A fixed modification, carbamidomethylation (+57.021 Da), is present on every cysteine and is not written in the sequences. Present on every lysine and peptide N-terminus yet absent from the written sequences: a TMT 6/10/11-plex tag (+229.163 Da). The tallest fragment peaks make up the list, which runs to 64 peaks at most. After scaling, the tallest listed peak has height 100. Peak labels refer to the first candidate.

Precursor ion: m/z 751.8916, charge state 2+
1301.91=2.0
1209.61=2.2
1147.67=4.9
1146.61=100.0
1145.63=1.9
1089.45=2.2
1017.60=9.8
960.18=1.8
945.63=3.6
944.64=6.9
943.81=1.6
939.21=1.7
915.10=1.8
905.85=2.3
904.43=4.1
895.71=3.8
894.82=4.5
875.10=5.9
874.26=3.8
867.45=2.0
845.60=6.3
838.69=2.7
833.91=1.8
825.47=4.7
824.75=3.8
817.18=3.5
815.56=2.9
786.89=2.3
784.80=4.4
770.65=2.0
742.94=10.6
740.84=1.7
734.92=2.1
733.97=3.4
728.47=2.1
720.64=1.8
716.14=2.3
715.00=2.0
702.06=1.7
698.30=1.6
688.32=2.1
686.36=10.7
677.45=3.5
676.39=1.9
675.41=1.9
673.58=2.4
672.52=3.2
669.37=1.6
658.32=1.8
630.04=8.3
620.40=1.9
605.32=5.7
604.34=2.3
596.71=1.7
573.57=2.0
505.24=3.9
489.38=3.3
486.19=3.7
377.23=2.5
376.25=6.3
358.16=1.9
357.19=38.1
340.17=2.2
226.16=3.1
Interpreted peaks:
- y(3)-NH3, 340.17
- y(3), 357.19
- y(3) M+1, 358.16
- y(4), 486.19
- b(4), 688.32
- y(6), 728.47
- precursor-H2O(2+), 742.94
- b(6), 904.43
- b(7), 1017.60
- b(8), 1146.61
- b(8) M+1, 1147.67
Plausible peptides: {"EDTLSELEPQL": "95%"}
Mods: only the fixed ones
Chemical formula: C62[13C]4H108N13[15N]O25
Precursor mass error: -1.9 ppm
Species: Rattus norvegicus
Measured neutral mass: 1501.769 Da
Residues whose order the peaks leave open: E1-L4, P9-L11

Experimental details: The sample was prepared from Rattus norvegicus. Conditions of this sample: strain: Han Wistar (RjHan:WI); time: 12 weeks on diet; diet: CDAA and CSAA animals mixed in one TMT plex. Peptides were generated by digestion with trypsin. MS instrument: Orbitrap Fusion Lumos | fragmentation: CID. The fragment scans are low resolution (about ±0.5 m/z).